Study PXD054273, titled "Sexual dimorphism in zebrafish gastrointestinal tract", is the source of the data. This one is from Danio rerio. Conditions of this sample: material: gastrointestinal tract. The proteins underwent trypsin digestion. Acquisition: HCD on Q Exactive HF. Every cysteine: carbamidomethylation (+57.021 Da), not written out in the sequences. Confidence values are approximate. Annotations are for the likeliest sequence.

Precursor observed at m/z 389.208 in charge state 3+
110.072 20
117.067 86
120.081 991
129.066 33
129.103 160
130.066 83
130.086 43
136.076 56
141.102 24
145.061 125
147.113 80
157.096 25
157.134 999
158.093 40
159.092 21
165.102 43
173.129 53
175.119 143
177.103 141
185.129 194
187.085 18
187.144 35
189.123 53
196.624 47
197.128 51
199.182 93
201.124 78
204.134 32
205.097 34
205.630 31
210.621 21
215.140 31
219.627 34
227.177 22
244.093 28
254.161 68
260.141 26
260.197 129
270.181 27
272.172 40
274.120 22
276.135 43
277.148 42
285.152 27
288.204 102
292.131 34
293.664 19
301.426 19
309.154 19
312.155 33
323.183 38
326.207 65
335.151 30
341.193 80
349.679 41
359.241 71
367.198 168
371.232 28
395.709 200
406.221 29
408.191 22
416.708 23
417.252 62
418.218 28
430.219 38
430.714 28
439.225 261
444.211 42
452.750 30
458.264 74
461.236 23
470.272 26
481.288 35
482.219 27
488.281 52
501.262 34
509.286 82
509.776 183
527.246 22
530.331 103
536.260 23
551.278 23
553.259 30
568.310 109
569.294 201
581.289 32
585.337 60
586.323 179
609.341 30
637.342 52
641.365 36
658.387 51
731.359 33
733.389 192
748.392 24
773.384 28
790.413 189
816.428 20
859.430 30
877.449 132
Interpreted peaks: y(1) +R (175.12), y(2) +L (288.20), y(3) +A (359.24), y(4) +E (488.28), y(5) +P (585.34), y(6) +Y (748.39), y(7)²⁺ +R (452.75), y(8)²⁺ +N (509.78), b(3) +FNR (418.22), b(4) +Y (581.29), y(1)-NH3 (158.09), y(4)-H2O (470.27), y(5)-NH3 (568.31), y(8)-NH3²⁺ (501.26), b(7)-H2O²⁺ (430.71), immonium F (120.08), immonium Y (136.08)
Peptide call: FNRYPEALR
Chance of being right: 99%
Bonds covered: 8 of 8
From protein: 26S proteasome non-ATPase regulatory subunit 2 (psmd2, Q6PHK7)
Location: 249-257
Stretches of unproven order: none
Further peaks fit a co-eluting peptide: RPSPAQLELR, charge 3, m/z 389.56; its peaks: b(2) (254.16), b(3) (341.19), b(5) (509.29), y(4) (530.33), b(6) (637.34), y(5) (658.39)